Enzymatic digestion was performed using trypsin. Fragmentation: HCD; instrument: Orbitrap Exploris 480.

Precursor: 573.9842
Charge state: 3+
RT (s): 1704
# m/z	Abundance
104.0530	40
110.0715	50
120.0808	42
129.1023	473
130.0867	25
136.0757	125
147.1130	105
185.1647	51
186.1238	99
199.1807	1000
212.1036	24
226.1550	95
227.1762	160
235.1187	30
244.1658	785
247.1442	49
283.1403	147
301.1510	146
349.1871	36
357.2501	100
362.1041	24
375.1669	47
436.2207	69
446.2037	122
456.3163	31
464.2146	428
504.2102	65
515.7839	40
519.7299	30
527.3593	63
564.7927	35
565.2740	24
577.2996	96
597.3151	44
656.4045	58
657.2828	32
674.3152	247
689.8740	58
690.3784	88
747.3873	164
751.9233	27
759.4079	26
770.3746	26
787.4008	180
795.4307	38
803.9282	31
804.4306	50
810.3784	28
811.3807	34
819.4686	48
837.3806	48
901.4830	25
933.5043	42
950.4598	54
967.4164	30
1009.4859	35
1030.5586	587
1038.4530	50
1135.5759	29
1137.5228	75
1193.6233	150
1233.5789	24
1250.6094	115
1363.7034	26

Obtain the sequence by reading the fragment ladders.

The 3+ precursor ion, m/z 573.9842, has neutral mass 1718.931 Da.

In the y series, reading runs from the C-terminus and begins at water plus a proton (19.018):
y1 147.1130: +128.0952 = K
y2 244.1658: +97.0528 = P
y3 357.2501: +113.0843 = L/I
y4 456.3163: +99.0662 = V
y5 527.3593: +71.0430 = A
y6 656.4045: +129.0452 = E
y7 819.4686: +163.0641 = Y
y8 933.5043: +114.0357 = N
y9 1030.5586: +97.0543 = P
y10 1193.6233: +163.0647 = Y
Delta (MH+ - last y): 526.31 = a gap that this step does not resolve

With a proton (1.007) as the starting point, the b ladder from the N-terminus reads:
b2 227.1762: +226.1689 = tentatively L/I + L/I
b(n) 690.3784: +463.2022 = a gap that this step does not resolve
b(n) 901.4830: +211.1046 = possibly N + P (order not shown)
b(n) 1363.7034: +462.2204 = a gap that this step does not resolve
Step from the final b ion to the whole peptide (MH+ - H2O): 338.22 = a gap that this step does not resolve

Joining the ladders at b 227.1762 and y 1193.6233: 300.15 = a gap that this step does not resolve

These singly charged ions give only part of the sequence: <gap 226.1689><gap 300.15>YPNYEAVLPK. L = Leu or Ile.

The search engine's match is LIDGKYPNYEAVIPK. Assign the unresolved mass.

LI weighs 226.168, for the gap of 226.1689.
DGK weighs 300.143, for the gap of 300.15.
Total: 1718.924 Da calculated, 1718.931 Da from the precursor.

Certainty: confident, 99%
Labelled peaks: 199.1807 is a2, 244.1658 is y2, 1030.5586 is y9, 129.1023 is y1-H2O, 464.2146 is int DGKY, 674.3152 is int PNYEAV, 747.3873 is y13 2+, 227.1762 is b2, 1193.6233 is y10, 301.1510 is int DGK, 136.0757 is Y immonium, 147.1130 is y1, 357.2501 is y3, 186.1238 is int GK, 226.1550 is y2-H2O, 690.3784 is b6, 504.2102 is int PNYE, 527.3593 is y5, 689.8740 is y12 2+, 656.4045 is y6, 804.4306 is y14 2+ 13C, 819.4686 is y7, 375.1669 is int YPN, 597.3151 is y10 2+, 933.5043 is y8, 515.7839 is y9 2+, 349.1871 is int GKY, 803.9282 is y14 2+, 456.3163 is y4, 1363.7034 is b12, 130.0867 is y1-NH3, 901.4830 is b8, 212.1036 is int PN